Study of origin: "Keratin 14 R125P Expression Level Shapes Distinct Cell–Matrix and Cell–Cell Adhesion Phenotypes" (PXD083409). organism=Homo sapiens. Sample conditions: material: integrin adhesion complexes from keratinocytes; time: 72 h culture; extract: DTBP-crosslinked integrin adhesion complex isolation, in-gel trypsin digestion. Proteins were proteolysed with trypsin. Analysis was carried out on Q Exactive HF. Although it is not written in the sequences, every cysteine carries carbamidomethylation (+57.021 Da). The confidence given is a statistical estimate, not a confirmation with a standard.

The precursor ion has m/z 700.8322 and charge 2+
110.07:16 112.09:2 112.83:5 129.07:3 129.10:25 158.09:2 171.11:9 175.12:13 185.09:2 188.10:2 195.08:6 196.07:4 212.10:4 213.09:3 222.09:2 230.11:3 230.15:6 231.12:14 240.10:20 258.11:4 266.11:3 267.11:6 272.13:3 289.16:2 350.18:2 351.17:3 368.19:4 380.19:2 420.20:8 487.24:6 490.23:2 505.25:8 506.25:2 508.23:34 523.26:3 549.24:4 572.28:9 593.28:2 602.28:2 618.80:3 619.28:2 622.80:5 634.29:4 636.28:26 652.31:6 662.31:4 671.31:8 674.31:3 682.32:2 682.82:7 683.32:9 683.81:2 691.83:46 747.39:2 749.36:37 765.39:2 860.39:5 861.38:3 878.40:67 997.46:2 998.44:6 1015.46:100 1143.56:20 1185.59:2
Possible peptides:
  [+42.0106]-NTKHEISEMNR (90%)
Mods: acetylation on the N-terminus | Formula: C56H93N19O21S | Error: -1.1 ppm | Explained intensity: 77% | Bond coverage: 10 of 10 | Order not shown by the fragments: none
Ions assigned:
110.07 16 imm(H)
112.09 2 imm(R-NH3)
112.83 5 ?
129.07 3 a1
129.10 25 ?
158.09 2 y1-NH3
171.11 9 ?
175.12 13 y1
185.09 2 ?
188.10 2 ?
195.08 6 ?
196.07 4 ?
212.10 4 ?
213.09 3 ?
222.09 2 ?
230.11 3 a2
230.15 6 int(TK)
231.12 14 ?
240.10 20 b2-H2O
258.11 4 b2
266.11 3 ?
267.11 6 int(HE)
272.13 3 ?
289.16 2 y2
350.18 2 ?
351.17 3 ?
368.19 4 b3-H2O
380.19 2 int(HEI)
420.20 8 y3
487.24 6 ?
490.23 2 ?
505.25 8 b4-H2O
506.25 2 ?
508.23 34 y8 2+
523.26 3 b4
549.24 4 y4
572.28 9 y9 2+
593.28 2 ?
602.28 2 ?
618.80 3 ?
619.28 2 ?
622.80 5 y10 2+
634.29 4 b5-H2O
636.28 26 y5
652.31 6 b5
662.31 4 ?
671.31 8 ?
674.31 3 ?
682.32 2 ?
682.82 7 ?
683.32 9 ?
683.81 2 ?
691.83 46 precursor-H2O 2+
747.39 2 b6-H2O
749.36 37 y6
765.39 2 b6
860.39 5 y7-H2O
861.38 3 y7-NH3
878.40 67 y7
997.46 2 y8-H2O
998.44 6 y8-NH3
1015.46 100 y8
1143.56 20 y9
1185.59 2 ?